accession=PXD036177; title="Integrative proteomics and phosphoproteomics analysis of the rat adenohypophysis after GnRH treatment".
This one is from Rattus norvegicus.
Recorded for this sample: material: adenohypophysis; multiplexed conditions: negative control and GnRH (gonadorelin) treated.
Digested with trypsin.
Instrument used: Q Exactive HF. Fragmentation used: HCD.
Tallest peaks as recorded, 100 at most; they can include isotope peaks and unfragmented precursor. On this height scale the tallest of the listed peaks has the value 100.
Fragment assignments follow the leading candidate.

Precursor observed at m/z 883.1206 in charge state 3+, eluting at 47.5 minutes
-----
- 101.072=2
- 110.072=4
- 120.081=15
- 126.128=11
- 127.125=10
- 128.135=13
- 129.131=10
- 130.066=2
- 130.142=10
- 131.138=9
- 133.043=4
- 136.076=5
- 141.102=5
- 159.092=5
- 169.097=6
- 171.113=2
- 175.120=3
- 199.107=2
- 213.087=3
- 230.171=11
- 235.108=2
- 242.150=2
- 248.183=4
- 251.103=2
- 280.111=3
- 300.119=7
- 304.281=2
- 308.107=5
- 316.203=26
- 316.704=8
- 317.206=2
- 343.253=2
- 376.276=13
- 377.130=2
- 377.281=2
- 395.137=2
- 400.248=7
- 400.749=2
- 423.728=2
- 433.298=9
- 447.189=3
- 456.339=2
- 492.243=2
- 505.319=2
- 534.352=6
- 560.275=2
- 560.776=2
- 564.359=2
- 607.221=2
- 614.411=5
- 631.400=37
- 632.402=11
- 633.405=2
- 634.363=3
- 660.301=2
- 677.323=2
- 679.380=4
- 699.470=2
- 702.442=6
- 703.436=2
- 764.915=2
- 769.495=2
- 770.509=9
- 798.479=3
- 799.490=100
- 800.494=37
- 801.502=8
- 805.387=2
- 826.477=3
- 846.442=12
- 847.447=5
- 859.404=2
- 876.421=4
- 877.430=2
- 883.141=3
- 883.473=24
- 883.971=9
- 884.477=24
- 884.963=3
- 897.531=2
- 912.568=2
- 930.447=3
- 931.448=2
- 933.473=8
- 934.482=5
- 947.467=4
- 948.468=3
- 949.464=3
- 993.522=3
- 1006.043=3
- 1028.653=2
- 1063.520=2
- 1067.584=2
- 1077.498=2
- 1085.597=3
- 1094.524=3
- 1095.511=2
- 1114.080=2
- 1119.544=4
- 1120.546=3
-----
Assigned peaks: 376.276 y1; 505.319 y2; 634.363 y3; 846.442 y5; 423.728 y5²⁺; 933.473 y6; 1119.544 y7; 560.275 y7²⁺; 343.253 b1; 456.339 b2; 614.411 b4; 826.477 b6; 897.531 b7; 1085.597 b9; 1067.584 b9-H2O; 159.092 imm W; 230.171 intact tag; 126.128 reporter ion; 127.125 reporter ion; 128.135 reporter ion; 129.131 reporter ion; 130.142 reporter ion; 131.138 reporter ion; 377.281 y1 M+1; 560.776 y7²⁺ M+1; 847.447 y5 M+1; 934.482 y6 M+1; 1120.546 y7 M+1
Leading candidate: (+229.16)-LLASPDASTLENSWSPDEEK(+229.16)
Match confidence: confident, 99%
Other contenders: none
Mods: a TMT 6/10/11-plex tag on the N-terminus and a TMT 6/10/11-plex tag on K20
Elemental formula: C110[13C]8H185N25[15N]2O41
Monoisotopic mass: 2646.3430 Da
Precursor mass error: -1.2 ppm
Backbone bonds with an ion: 12 of 19
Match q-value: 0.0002
Observed mass: 2646.340 Da
Residues the ladder does not order: A3-S4, P5-D6, S8-T9, L10-S13, P16-D17